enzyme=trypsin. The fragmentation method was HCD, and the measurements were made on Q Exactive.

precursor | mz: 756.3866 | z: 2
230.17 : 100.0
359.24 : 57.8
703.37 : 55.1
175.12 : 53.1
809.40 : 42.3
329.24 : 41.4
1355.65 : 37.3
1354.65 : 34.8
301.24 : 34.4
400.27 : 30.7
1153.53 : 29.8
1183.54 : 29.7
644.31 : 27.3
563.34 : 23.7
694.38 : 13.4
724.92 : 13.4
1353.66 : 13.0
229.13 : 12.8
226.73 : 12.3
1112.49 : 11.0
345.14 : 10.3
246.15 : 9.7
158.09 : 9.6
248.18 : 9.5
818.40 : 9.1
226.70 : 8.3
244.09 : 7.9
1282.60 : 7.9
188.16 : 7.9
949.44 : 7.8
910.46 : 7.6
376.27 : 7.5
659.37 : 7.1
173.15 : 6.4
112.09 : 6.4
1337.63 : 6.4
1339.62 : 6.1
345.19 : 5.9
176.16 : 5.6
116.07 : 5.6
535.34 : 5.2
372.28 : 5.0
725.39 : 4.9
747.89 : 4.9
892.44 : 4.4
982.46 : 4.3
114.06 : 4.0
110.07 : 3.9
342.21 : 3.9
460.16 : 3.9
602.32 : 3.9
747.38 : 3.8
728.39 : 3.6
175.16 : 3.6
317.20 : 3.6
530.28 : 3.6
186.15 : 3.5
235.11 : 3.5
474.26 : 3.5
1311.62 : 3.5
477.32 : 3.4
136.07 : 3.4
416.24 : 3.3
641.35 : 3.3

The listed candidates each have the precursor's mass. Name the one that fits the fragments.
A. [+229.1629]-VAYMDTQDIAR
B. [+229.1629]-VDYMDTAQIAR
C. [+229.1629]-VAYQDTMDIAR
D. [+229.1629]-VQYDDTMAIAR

A
Matched b and y ions by option: 17 for A, 8 for B, 12 for C and 8 for D.

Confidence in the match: confident, 99%
Labelled peaks: [(112.09, "imm(R-NH3)"), (136.07, "imm(Y)"), (158.09, "y1-NH3"), (175.12, "y1"), (229.13, "y2-NH3"), (230.17, "cleaved tag"), (235.11, "internal-AY"), (244.09, "internal-QD"), (246.15, "y2"), (301.24, "a1"), (329.24, "b1"), (342.21, "y3-NH3"), (345.14, "internal-DTQ"), (359.24, "y3"), (372.28, "a2"), (400.27, "b2"), (460.16, "internal-DTQD"), (474.26, "y4"), (535.34, "a3"), (563.34, "b3"), (602.32, "y5"), (694.38, "b4"), (703.37, "y6"), (747.38, "parent-H2O 2+"), (747.89, "parent-H2O 2+ M+1"), (809.40, "b5"), (818.40, "y7"), (892.44, "b6-H2O"), (910.46, "b6"), (949.44, "y8"), (1112.49, "y9"), (1153.53, "b8"), (1183.54, "y10")]